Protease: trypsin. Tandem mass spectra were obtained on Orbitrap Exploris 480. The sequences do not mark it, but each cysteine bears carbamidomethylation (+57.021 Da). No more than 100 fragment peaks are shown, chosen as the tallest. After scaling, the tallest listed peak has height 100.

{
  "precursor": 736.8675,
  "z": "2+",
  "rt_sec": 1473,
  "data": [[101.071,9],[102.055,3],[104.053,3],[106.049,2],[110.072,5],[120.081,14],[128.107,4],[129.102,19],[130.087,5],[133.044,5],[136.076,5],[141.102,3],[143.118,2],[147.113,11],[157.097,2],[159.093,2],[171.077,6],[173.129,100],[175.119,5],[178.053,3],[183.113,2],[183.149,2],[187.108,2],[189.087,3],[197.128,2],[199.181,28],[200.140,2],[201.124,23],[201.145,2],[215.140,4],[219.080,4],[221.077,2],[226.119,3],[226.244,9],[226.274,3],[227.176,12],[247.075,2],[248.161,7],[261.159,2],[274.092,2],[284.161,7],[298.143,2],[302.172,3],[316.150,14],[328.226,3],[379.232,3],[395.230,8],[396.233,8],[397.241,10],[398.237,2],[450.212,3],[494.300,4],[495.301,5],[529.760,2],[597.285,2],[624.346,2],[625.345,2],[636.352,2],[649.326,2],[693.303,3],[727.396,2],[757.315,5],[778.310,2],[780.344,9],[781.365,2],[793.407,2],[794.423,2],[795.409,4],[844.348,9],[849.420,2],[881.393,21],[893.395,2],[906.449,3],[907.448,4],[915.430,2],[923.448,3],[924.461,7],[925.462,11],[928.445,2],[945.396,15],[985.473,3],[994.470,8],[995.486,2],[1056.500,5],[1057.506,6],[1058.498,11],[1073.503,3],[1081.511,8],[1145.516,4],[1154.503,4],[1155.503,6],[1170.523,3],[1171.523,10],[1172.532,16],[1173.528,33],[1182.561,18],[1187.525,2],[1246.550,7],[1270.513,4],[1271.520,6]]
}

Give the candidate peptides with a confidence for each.
LITSLTSCFQM(ox)R [99%]

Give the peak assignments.
175.119 = y1; 450.212 = y3; 597.285 = y4; 757.315 = y5; 844.348 = y6; 945.396 = y7; 1145.516 = y9; 1246.550 = y10; 227.176 = b2; 328.226 = b3; 780.344 = y6-CH4SO; 881.393 = y7-CH4SO; 1081.511 = y9-CH4SO; 1182.561 = y10-CH4SO; 397.241 = b4-H2O; 199.181 = a2; 101.071 = imm. Q; 104.053 = imm. M; 120.081 = imm. F; 133.044 = imm. C(cam)